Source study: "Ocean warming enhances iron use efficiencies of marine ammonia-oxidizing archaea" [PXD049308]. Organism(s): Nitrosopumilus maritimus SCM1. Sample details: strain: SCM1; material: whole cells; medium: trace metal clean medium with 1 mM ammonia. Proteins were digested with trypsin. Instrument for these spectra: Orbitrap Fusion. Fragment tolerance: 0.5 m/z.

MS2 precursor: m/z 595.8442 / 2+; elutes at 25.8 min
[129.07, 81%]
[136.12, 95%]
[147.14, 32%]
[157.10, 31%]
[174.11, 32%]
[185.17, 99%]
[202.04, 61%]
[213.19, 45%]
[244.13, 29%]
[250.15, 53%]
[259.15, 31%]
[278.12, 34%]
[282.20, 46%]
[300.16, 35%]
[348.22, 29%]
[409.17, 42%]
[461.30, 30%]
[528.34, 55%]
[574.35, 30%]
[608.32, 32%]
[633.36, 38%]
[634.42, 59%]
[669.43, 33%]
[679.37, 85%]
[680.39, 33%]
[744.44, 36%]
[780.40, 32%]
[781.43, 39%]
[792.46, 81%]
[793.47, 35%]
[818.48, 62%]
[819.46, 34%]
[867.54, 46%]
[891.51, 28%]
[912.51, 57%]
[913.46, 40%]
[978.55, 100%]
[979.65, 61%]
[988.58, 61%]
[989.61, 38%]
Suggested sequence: VLSVLASYNPK
Confidence: secure
PTMs: none; Formula: C55H91N13O16; Theoretical neutral mass: 1189.6707 Da; Precursor error: +2.7 ppm; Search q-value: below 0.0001; Source protein: Response regulator receiver protein (Nmar_0978, A9A3E2); Neutral mass: 1189.674 Da
Explained peaks:
[129.07, 81%] (none)
[136.12, 95%] (imm(Y))
[147.14, 32%] (y1)
[157.10, 31%] (none)
[174.11, 32%] (none)
[185.17, 99%] (a2)
[202.04, 61%] (none)
[213.19, 45%] (b2)
[244.13, 29%] (y2)
[250.15, 53%] (none)
[259.15, 31%] (none)
[278.12, 34%] (none)
[282.20, 46%] (b3-H2O)
[300.16, 35%] (b3)
[348.22, 29%] (none)
[409.17, 42%] (none)
[461.30, 30%] (none)
[528.34, 55%] (none)
[574.35, 30%] (none)
[608.32, 32%] (y5)
[633.36, 38%] (none)
[634.42, 59%] (none)
[669.43, 33%] (none)
[679.37, 85%] (y6)
[680.39, 33%] (y6 iso1)
[744.44, 36%] (none)
[780.40, 32%] (none)
[781.43, 39%] (none)
[792.46, 81%] (y7)
[793.47, 35%] (y7 iso1)
[818.48, 62%] (none)
[819.46, 34%] (none)
[867.54, 46%] (none)
[891.51, 28%] (y8)
[912.51, 57%] (none)
[913.46, 40%] (none)
[978.55, 100%] (y9)
[979.65, 61%] (y9 iso1)
[988.58, 61%] (none)
[989.61, 38%] (none)